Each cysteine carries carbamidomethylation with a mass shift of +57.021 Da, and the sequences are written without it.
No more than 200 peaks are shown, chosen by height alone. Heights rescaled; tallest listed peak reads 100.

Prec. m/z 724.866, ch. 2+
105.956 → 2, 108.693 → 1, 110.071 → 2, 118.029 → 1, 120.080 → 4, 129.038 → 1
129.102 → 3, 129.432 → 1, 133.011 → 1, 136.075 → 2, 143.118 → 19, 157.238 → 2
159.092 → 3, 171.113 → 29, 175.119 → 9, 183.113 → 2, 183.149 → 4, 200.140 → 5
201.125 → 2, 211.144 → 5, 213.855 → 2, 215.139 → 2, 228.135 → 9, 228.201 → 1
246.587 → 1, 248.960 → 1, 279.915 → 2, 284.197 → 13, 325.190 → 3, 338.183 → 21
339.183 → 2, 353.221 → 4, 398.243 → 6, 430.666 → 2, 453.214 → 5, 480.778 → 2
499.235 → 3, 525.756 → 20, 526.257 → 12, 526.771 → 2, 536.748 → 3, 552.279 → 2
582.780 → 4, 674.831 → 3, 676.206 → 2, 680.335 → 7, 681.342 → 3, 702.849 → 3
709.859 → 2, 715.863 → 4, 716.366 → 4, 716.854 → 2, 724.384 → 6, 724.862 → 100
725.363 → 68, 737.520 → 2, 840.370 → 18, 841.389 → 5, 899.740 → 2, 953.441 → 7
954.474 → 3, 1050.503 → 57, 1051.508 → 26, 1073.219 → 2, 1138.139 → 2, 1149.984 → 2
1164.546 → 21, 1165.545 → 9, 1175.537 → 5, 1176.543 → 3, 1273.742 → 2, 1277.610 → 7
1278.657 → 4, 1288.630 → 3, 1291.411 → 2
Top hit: AVLNPLCQVDYR picked at isotope +1
Confidence in the match: fairly confident
Other possibilities: none in contention
Mods: only the fixed ones; Chemical formula: C63H102N18O19S; Bonds covered: 10 of 11; Observed mass: 1447.717 Da (M+1 peak); Order taken from the database: A1-V2
Marked peaks:
* 136.075 = imm(Y)
* 143.118 = a2
* 171.113 = b2
* 175.119 = y1
* 183.149 = internal PL-CO
* 200.140 = internal LN-CO
* 211.144 = internal PL
* 228.135 = internal LN
* 284.197 = b3
* 325.190 = internal LNP
* 338.183 = y2
* 339.183 = y2 isotope
* 398.243 = b4
* 453.214 = y3
* 499.235 = internal PLCQ
* 525.756 = y8++
* 526.257 = y8++ isotope
* 552.279 = y4
* 582.780 = y9++
* 680.335 = y5
* 681.342 = y5 isotope
* 715.863 = parent-NH3++
* 716.366 = parent-NH3++ isotope
* 840.370 = y6
* 953.441 = y7
* 1050.503 = y8
* 1051.508 = y8 isotope
* 1164.546 = y9
* 1165.545 = y9 isotope

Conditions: The analysed material came from Homo sapiens. Digestion of the proteins employed trypsin. Note that fragmentation was by HCD.